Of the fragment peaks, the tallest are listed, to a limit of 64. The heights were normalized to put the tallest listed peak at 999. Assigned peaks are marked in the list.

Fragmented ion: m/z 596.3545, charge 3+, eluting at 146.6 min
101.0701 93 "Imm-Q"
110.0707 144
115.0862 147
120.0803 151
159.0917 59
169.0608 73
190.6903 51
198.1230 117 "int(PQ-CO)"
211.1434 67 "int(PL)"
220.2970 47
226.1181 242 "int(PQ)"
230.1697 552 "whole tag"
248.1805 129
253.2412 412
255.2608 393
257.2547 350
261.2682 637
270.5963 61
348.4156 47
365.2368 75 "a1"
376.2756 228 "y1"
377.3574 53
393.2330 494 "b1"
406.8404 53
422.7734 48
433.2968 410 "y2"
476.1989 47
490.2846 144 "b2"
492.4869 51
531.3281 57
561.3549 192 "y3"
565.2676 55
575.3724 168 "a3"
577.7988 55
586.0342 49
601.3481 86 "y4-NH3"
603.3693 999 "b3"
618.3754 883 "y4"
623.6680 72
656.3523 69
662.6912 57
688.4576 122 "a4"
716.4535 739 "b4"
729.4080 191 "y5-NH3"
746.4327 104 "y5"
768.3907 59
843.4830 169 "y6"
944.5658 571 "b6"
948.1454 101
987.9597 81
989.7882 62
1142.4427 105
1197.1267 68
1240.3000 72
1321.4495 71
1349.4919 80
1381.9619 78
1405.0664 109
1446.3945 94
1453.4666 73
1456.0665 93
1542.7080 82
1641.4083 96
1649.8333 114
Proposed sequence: (+229.16)-YPLLIDPQGQGK(+229.16) (very high)
Modifications: a TMT 6/10/11-plex tag on the N-terminus and a TMT 6/10/11-plex tag on K12
Molecular formula: C77[13C]8H137N17[15N]2O22
Explained intensity: 58%
Bond coverage: 10 of 11
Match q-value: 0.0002
Observed mass: 1786.042 Da
Residues whose order the peaks leave open: I5-D6

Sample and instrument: Taxon: Mytilus galloprovincialis. Experimental condition: run type: fraction series; material: gills; mixed conditions: control, solvent control (acetone) and TDCPP 10 µg/L at 7 and 28 days; extract: high pH reversed-phase peptide fraction; fraction: fraction 6. Digestion protease: trypsin. Source instrument: LTQ Orbitrap Elite.